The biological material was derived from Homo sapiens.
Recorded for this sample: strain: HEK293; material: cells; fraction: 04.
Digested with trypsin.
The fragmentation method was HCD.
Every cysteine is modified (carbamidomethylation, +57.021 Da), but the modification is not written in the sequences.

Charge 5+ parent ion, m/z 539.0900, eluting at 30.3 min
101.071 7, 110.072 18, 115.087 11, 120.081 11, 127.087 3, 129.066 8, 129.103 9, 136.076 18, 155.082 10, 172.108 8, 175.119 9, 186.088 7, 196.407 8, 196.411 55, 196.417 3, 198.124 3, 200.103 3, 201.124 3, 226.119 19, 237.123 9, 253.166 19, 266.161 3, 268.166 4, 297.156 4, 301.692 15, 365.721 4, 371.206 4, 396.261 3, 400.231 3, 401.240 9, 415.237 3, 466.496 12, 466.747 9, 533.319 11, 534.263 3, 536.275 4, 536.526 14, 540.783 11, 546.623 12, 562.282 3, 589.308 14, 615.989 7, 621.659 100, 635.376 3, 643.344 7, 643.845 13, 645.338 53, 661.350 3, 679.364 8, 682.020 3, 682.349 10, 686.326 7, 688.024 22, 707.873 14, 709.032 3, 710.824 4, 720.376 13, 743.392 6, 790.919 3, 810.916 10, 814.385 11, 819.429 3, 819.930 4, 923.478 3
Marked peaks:
101.071 imm(Q)
110.072 imm(H)
127.087 internal PG-CO
136.076 imm(Y)
155.082 internal PG
172.108 internal QA-CO
175.119 y1
186.088 internal QG
198.124 internal PQ-CO
200.103 internal QA
226.119 internal PQ
266.161 b2
268.166 internal PGL
297.156 internal PQA
371.206 b11+++
396.261 internal KPGL
400.231 y3
415.237 b8++
533.319 b5
546.623 y14+++
589.308 y15+++
621.659 y16+++
645.338 y17+++
688.024 y18+++
720.376 y19+++
790.919 y13++
810.916 y14-NH3++
819.429 y14++
819.930 y14++ isotope
923.478 y16-NH3++
Plausible peptides:
- HKPGLPQAPQGPSPRPPTRYEPQR (prob. 90%)
Modified residues: none
Formula: C119H187N39O33
Theoretical neutral mass: 2690.4153 Da
Matched intensity: 54%
Protein: Protein PRRC2A (PRRC2A, P48634)